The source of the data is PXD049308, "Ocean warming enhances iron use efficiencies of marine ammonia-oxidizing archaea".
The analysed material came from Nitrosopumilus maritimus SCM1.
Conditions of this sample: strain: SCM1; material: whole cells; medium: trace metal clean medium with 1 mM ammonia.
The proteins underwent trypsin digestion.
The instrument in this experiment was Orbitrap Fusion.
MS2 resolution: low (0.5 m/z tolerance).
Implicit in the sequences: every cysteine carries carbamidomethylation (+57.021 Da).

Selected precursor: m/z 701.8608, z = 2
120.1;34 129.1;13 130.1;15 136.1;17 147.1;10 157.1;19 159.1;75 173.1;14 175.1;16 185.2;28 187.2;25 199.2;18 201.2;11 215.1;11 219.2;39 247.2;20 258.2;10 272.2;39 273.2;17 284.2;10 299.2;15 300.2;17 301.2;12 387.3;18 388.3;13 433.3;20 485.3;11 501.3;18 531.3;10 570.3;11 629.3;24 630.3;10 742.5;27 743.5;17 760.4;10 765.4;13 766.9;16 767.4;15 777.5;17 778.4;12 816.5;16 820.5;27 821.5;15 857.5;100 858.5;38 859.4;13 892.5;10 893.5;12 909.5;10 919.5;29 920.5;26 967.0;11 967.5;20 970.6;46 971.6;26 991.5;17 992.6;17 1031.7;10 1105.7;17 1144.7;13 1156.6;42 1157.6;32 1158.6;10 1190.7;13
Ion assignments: y_7 = 857.5, imm W = 159.1, y_8 = 970.6, y_9 = 1156.6, a_2 = 219.2, y_2-H2O = 272.2, y_7 iso1 = 858.5, y_9 iso1 = 1157.6, y_6 = 742.5, y_8 iso1 = 971.6, y_5 = 629.3, b_3 = 433.3, b_2 = 247.2, y_1-H2O = 157.1, y_4 = 501.3, y_3 = 387.3, y_6 iso1 = 743.5, y_1 = 175.1, y_5 iso1 = 630.3
Best hit: FVWIDLQNPDR [confident, 99%]
Chemical formula: C65H95N17O18; Calculated mass: 1401.7041 Da; Share of listed intensity explained: 47%; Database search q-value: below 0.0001; Stretches of unproven order: F1-V2, P9-D10